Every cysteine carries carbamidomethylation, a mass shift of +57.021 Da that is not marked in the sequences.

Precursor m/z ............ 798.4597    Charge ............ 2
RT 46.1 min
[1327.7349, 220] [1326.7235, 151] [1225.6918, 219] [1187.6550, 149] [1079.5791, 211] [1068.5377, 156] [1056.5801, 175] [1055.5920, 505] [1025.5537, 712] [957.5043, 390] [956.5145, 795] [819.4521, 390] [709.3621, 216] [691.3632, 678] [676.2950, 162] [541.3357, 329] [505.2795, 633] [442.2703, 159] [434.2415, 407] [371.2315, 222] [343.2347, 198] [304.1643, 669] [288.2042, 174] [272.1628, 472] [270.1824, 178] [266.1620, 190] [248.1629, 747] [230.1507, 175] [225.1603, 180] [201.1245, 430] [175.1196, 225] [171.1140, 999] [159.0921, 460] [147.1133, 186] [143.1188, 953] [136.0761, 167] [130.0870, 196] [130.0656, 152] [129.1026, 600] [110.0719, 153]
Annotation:
| m/z | ion |
|---|---|
| 110.0719 | imm H |
| 129.1026 | y1-H2O |
| 130.0870 | y1-NH3 |
| 143.1188 | a2 |
| 147.1133 | y1 |
| 159.0921 | imm W |
| 171.1140 | b2 |
| 201.1245 | int(VT) |
| 230.1507 | y2-H2O |
| 248.1629 | y2 |
| 266.1620 | int(HK) |
| 270.1824 | b3 |
| 272.1628 | int(TGL) |
| 343.2347 | a4 |
| 371.2315 | b4 |
| 434.2415 | y3 |
| 505.2795 | y4 |
| 541.3357 | b6 |
| 691.3632 | y5 |
| 819.4521 | y6 |
| 956.5145 | y7 |
| 1055.5920 | y8 |
| 1225.6918 | y10 |
| 1326.7235 | y11 |
| 1327.7349 | y11 isotope |
Best hit: AVVTGLVHKWAWTK
Probability correct: 99%
Mods: none | Formula: C77H118N20O17 | Calculated mass: 1594.8984 Da | Backbone bonds with an ion: 11 of 13 | Measured neutral mass: 1594.905 Da | Order taken from the database: A1-V2, G5-L6

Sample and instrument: Taxonomy: Homo sapiens. The protease used was trypsin. Fragmented by HCD.